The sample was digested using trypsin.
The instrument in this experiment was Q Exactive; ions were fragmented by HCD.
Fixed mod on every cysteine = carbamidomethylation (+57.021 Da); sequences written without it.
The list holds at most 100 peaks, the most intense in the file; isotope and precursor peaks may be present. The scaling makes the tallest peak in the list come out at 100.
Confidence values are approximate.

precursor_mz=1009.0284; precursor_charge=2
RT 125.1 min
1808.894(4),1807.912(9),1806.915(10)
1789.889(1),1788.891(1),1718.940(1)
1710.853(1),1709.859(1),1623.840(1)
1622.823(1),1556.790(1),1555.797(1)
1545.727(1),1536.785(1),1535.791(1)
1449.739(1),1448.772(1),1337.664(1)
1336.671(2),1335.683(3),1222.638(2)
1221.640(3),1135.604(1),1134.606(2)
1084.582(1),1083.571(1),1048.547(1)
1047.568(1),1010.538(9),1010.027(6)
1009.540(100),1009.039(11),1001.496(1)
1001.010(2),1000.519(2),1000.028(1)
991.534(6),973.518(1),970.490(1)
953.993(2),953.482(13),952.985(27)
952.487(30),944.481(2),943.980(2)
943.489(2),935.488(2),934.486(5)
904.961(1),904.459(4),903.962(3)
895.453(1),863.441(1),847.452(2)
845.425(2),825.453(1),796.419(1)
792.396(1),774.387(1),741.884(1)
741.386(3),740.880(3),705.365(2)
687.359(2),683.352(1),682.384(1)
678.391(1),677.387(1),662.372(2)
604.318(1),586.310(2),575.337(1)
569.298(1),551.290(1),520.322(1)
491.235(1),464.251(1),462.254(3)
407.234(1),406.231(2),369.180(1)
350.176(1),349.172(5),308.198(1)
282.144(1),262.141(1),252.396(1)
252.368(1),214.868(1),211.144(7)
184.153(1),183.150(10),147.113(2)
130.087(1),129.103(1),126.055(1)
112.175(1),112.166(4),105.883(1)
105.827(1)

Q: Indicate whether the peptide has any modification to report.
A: No.

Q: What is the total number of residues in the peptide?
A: It has 20 residues.

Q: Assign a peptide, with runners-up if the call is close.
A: LPPSSSLNSSISGQSLLSDK
Estimated confidence: confident, 99%
Also possible: n/a

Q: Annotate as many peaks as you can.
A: 147.113 is y1 +K, 262.141 is y2 +D, 349.172 is y3 +S, 462.254 is y4 +L, 575.337 is y5 +L, 662.372 is y6 +S, 847.452 is y8 +GQ, 934.486 is y9 +S, 1047.568 is y10 +I, 1134.606 is y11 +S, 1221.640 is y12 +S, 1335.683 is y13 +N, 1448.772 is y14 +L, 1535.791 is y15 +S, 1622.823 is y16 +S, 1709.859 is y17 +S, 1806.915 is y18 +P, 903.962 is y18++, 952.487 is y19++ +P, 211.144 is b2 +LP, 308.198 is b3 +P, 569.298 is b6 +SSS, 682.384 is b7 +L, 796.419 is b8 +N, 970.490 is b10 +SS, 1083.571 is b11 +I, 1555.797 is b16, 129.103 is y1-H2O, 130.087 is y1-NH3, 1788.891 is y18-H2O, 1789.889 is y18-NH3, 895.453 is y18-NH3++, 943.489 is y19-H2O++, 464.251 is b5-H2O, 551.290 is b6-H2O, 183.150 is a2, 1000.028 is precursor-H2O++, 1000.519 is precursor-NH3++, 282.144 is internal PPS, 369.180 is internal PPSS, 184.153 is a2 isotope, 350.176 is y3 isotope, 904.459 is y18++ isotope, 904.961 is y18++ 2nd isotope, 935.488 is y9 isotope, 952.985 is y19++ isotope, 953.482 is y19++ 2nd isotope, 1084.582 is b11 isotope, 1135.604 is y11 isotope, 1222.638 is y12 isotope, 1536.785 is y15 isotope, 1556.790 is b16 isotope, 1623.840 is y16 isotope, 1710.853 is y17 isotope, 1807.912 is y18 isotope

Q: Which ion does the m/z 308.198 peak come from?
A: Ion: b3. m/z: 308.198. Corresponds to the first 3 residues (LPP), charge 1+.

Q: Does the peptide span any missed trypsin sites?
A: No missed sites.

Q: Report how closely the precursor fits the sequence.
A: Expected m/z 1009.0260; deviation +2.3 ppm.

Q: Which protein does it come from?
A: Nucleolar protein 8 (NOL8, A0A8V1A7W3, Gallus gallus), residues 268 to 287.